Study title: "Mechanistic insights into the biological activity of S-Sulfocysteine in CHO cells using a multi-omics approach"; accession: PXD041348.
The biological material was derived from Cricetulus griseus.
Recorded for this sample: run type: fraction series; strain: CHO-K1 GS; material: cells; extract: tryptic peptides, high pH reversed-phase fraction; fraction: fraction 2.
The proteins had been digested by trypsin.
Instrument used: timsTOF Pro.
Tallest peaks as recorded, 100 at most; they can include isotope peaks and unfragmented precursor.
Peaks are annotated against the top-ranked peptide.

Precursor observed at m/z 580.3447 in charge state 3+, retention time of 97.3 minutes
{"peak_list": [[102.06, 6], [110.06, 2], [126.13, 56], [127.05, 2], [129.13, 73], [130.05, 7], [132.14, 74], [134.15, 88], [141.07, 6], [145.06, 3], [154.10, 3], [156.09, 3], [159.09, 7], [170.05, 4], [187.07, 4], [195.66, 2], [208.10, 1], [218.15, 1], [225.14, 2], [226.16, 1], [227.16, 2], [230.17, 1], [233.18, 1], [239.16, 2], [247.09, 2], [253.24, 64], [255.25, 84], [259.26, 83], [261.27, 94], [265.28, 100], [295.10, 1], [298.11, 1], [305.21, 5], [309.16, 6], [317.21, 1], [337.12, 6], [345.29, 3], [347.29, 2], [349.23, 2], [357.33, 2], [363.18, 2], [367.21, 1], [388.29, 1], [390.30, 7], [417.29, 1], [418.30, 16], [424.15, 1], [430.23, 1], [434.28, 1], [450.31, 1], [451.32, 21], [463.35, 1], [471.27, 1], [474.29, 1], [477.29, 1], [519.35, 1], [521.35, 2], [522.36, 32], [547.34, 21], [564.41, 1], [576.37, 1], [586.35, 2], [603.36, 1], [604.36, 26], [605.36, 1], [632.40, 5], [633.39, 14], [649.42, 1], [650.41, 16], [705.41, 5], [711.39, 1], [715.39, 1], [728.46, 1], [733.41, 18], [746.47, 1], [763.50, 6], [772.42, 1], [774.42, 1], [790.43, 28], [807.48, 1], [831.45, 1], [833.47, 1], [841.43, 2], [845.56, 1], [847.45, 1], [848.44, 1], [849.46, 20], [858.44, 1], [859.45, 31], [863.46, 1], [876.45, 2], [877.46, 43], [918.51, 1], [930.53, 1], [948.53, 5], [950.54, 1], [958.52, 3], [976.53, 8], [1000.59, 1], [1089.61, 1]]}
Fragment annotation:
m/z 451.32: y1 +K(tmtpro)
m/z 226.16: y1 2+
m/z 522.36: y2 +A
m/z 650.41: y3 +Q
m/z 763.50: y4 +L
m/z 418.30: b1 +(tmtpro)-I
m/z 547.34: b2 +E
m/z 604.36: b3 +G
m/z 733.41: b4 +E
m/z 790.43: b5 +G
m/z 877.46: b6 +S
m/z 976.53: b7 +V
m/z 1089.61: b8 +L
m/z 632.40: y3-H2O
m/z 633.39: y3-NH3
m/z 746.47: y4-NH3
m/z 586.35: b3-H2O
m/z 715.39: b4-H2O
m/z 772.42: b5-H2O
m/z 859.45: b6-H2O
m/z 958.52: b7-H2O
m/z 390.30: a1
m/z 519.35: a2
m/z 576.37: a3
m/z 705.41: a4
m/z 849.46: a6
m/z 948.53: a7
m/z 102.06: immonium E
m/z 305.21: whole tag
m/z 126.13: tag reporter
m/z 129.13: tag reporter
m/z 132.14: tag reporter
m/z 134.15: tag reporter
m/z 605.36: b3 iso1
Likeliest peptide: (tmtpro)-IEGEGSVLQAK(tmtpro) - 99%
Modifications: a TMTpro tag on the N-terminus and a TMTpro tag on K11
Chemical formula: C64[13C]14H133N15[15N]4O24
Calculated monoisotopic mass: 1738.0122 Da
Share of listed intensity explained: 55%
Precursor neutral mass: 1738.012 Da